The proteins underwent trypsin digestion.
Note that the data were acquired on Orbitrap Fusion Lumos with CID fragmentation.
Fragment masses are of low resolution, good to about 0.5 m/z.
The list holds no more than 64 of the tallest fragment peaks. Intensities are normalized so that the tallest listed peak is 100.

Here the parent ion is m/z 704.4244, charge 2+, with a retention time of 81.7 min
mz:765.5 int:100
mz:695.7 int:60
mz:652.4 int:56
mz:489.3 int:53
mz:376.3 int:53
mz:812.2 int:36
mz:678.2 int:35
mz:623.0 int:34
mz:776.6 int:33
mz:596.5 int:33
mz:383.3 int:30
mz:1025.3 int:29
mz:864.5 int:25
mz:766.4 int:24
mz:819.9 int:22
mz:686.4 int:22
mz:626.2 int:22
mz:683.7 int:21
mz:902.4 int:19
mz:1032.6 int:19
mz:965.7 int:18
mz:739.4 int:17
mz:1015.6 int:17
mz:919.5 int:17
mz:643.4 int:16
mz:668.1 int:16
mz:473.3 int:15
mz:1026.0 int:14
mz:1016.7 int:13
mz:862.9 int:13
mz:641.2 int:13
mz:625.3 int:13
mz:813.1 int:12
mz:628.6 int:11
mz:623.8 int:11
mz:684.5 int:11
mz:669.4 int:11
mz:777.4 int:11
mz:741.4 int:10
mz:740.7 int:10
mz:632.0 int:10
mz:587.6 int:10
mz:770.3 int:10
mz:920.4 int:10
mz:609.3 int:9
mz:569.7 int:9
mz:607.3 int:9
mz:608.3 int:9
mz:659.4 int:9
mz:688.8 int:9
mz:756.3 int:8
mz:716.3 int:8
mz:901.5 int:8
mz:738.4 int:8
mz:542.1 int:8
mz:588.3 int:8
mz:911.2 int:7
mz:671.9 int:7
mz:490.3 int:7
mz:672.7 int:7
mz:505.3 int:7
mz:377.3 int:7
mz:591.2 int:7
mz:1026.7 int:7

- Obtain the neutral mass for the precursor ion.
  In daltons, 1406.834, from (m/z − 1.00728) × 2.

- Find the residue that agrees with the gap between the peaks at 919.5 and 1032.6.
  The gap is 113.1, which matches leucine or isoleucine (L/I), residue mass 113.1.

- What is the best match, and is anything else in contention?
  LNNTTVLYLK[+229.1629] - 99%

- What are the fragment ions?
  y1 (376.3), y1 iso1 (377.3), y2 (489.3), y2 iso1 (490.3), b6-H2O (625.3), b6 (643.4), y3 (652.4), precursor-H2O^2+ (695.7), b7-H2O (738.4), b7-NH3 (739.4), y4 (765.5), y4 iso1 (766.4), y5 (864.5), b8-H2O (901.5), b8 (919.5), b8 iso1 (920.4), y6 (965.7), b9 (1032.6)

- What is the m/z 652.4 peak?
  m/z 652.4 = y3; the last 3 residues (YLK), charge 1+.

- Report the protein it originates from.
  Ras-related GTP-binding protein C (RRAGC, Q9HB90), residues 320 to 329 (not unique: other genes encoding it, 1).